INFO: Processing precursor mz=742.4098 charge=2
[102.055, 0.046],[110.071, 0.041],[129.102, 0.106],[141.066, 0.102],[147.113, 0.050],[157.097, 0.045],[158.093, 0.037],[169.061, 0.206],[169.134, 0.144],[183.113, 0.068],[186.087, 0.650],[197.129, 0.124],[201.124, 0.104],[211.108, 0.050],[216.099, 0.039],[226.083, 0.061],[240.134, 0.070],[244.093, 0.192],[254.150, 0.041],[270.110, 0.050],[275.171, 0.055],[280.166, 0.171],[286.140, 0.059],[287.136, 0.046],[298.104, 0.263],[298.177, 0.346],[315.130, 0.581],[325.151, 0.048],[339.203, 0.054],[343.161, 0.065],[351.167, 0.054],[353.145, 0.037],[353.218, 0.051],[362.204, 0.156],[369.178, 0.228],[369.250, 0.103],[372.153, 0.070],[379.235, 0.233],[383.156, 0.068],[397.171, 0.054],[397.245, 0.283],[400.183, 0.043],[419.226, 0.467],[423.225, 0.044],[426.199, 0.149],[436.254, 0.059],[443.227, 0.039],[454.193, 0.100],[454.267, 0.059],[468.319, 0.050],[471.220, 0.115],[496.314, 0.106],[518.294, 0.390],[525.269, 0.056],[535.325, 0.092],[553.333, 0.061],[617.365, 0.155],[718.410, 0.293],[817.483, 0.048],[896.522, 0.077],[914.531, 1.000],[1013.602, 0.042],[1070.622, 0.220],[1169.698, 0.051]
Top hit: ANEVGVPVTVVGSGAK (99%)
Calculated mass: 1482.8042 Da
Error: +0.6 ppm
Intensity explained: 81%
Backbone bonds with an ion: 13 of 15
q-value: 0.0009
Peptide ends: one end was not made by the enzyme
Order not shown by the fragments: A1-N2, G14-A15
Peak labels:
| m/z | ion |
|---|---|
| 147.11 | y(1) |
| 275.17 | y(3) |
| 362.20 | y(4) |
| 419.23 | y(5) |
| 518.29 | y(6) |
| 617.37 | y(7) |
| 718.41 | y(8) |
| 817.48 | y(9) |
| 914.53 | y(10) |
| 1013.60 | y(11) |
| 1070.62 | y(12) |
| 1169.70 | y(13) |
| 186.09 | b(2) |
| 315.13 | b(3) |
| 471.22 | b(5) |
| 129.10 | y(1)-18 |
| 201.12 | y(2)-17 |
| 896.52 | y(10)-18 |
| 169.06 | b(2)-17 |
| 298.10 | b(3)-17 |
| 397.17 | b(4)-17 |
| 454.19 | b(5)-17 |
| 158.09 | a(2) |
| 287.14 | a(3) |
| 443.23 | a(5) |
| 157.10 | internal-VG |
| 169.13 | internal-VP-28 |
| 197.13 | internal-VP |
| 216.10 | internal-SGA |
| 226.08 | internal-NE-18 |
| 244.09 | internal-NE |
| 254.15 | internal-GVP |
| 280.17 | internal-PVT-18 |
| 286.14 | internal-EVG |
| 298.18 | internal-PVT |
| 325.15 | internal-NEV-18 |
| 343.16 | internal-NEV |
| 353.22 | internal-VGVP |
| 397.25 | internal-VPVT |
| 400.18 | internal-NEVG |
| 496.31 | internal-PVTVV |
| 553.33 | internal-PVTVVG |
| 102.06 | imm(E) |

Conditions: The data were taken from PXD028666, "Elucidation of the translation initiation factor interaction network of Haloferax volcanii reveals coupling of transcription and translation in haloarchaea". The sample originates from Haloferax volcanii. The enzyme used for digestion was trypsin. Mass spectrometer: LTQ Orbitrap Velos. Fragmentation method: HCD.